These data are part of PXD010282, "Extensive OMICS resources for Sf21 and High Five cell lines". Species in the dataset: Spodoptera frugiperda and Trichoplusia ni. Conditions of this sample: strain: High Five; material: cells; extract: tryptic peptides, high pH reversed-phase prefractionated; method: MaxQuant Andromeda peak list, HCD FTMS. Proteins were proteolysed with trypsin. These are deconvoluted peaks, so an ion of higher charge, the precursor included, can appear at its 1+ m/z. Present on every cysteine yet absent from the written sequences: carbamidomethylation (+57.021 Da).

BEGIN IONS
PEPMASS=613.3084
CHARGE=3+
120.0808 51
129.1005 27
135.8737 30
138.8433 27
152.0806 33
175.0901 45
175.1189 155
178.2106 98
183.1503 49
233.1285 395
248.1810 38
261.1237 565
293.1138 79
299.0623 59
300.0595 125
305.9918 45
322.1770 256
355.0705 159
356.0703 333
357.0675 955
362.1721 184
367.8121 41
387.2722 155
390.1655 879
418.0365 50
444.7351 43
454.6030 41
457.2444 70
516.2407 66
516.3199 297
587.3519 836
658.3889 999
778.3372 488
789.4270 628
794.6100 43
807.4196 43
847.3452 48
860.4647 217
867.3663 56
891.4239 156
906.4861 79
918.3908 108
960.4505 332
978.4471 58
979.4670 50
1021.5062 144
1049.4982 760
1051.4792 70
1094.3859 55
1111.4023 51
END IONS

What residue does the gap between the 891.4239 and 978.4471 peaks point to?
They sit 87.0232 apart, and that matches serine (S) (residue mass 87.0320).

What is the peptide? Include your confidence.
TERFEDLSAMAAELVR
Conf.: high

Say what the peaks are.
mz,ion
120.08,Imm-F
175.12,y_1
387.27,y_3
516.24,b_9-H2O++
516.32,y_4
587.35,y_5
658.39,y_6
778.34,b_6
789.43,y_7
860.46,y_8
891.42,b_7
960.45,b_8-H2O
978.45,b_8
1049.50,b_9